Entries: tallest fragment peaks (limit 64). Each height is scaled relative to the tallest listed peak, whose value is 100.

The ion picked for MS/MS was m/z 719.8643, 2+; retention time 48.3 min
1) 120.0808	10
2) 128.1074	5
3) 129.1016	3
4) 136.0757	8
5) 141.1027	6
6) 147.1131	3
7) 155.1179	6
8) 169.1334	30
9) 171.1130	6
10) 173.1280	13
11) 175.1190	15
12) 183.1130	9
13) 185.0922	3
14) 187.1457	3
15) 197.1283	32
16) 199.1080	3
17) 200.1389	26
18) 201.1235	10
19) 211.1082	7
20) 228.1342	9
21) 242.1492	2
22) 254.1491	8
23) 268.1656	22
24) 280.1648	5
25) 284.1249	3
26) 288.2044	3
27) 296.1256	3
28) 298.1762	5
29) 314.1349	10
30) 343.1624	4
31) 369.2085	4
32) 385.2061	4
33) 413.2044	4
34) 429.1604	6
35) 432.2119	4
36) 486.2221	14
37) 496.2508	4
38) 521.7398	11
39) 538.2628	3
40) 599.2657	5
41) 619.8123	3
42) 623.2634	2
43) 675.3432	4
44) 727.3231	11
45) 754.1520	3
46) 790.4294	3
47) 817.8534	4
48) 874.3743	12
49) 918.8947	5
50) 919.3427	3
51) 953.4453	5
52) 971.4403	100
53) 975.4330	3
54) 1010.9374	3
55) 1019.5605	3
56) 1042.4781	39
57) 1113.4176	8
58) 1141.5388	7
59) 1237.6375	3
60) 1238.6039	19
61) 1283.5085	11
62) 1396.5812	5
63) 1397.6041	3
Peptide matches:
#1 VTPVAPFGACFSSR | 99%
Calculated mass: 1437.7075 Da
Mass error: +4.6 ppm
From protein: Basic 7S globulin-like (OLEA9_A000462, A0A8S0VLB5)
Location: 324-337
Species: Olea europaea
Neutral mass: 1437.714 Da
Residues the ladder does not order: V1-T2, G8-A9, F11-S13
Peak annotations: immonium F (120.0808) | internal PV-CO (169.1334) | internal VA (171.1130) | a2 (173.1280) | y1 (175.1190) | b2-H2O (183.1130) | internal PV (197.1283) | internal TP (199.1080) | b2 (201.1235) | internal PVA (268.1656) | b3-H2O (280.1648) | b3 (298.1762) | y9(2+) (486.2221) | y4 (496.2508) | y10(2+) (521.7398) | y5 (599.2657) | y12(2+) (619.8123) | internal PFGACF (623.2634) | y7 (727.3231) | y8 (874.3743) | y9-H2O (953.4453) | y9 (971.4403) | y10 (1042.4781) | y11 (1141.5388) | y12 (1238.6039)

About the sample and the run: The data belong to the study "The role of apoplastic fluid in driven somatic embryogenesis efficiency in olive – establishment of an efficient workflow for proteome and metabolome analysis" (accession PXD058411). The sample was sourced from Olea europaea subsp. europaea. Recorded for this sample: strain: cultivar Galega vulgar, embryogenic line; material: conditioned culture medium (secretome). The proteins were cleaved with trypsin. Acquisition instrument: Orbitrap Exploris 240.